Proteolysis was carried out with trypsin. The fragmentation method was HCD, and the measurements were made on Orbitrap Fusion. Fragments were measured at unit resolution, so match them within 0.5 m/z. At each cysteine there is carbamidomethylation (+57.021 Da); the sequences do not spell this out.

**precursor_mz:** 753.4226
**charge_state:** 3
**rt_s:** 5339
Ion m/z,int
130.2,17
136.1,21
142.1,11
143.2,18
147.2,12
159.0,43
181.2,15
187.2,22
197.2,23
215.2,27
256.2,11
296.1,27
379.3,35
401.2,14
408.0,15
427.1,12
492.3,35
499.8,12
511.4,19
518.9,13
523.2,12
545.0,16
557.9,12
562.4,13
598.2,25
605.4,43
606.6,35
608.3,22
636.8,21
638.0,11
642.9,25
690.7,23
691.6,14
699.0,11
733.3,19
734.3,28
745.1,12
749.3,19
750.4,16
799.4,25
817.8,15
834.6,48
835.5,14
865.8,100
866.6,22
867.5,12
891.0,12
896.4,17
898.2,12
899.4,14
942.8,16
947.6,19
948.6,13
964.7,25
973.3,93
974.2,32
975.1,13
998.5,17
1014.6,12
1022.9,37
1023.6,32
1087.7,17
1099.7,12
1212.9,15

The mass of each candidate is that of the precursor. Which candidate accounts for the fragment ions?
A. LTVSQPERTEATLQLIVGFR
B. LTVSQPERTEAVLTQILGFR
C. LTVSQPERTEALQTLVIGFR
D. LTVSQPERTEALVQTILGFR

B - LTVSQPERTEAVLTQILGFR. Series b and y, matched ions: 11 for A, 13 for B, 11 for C and 11 for D.

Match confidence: near certain, 99%
Annotation: y3 at 379.3, y4 at 492.3, y5 at 605.4, y7 at 834.6, y8 at 947.6, y15++ at 865.8, y17++ at 973.3, y18++ at 1022.9, b2 at 215.2, b4 at 401.2, y10-H2O at 1099.7, b2-H2O at 197.2, b5-H2O at 511.4, b6-H2O at 608.3, b10-H2O++ at 562.4, a2 at 187.2, y7 13C at 835.5, y8 13C at 948.6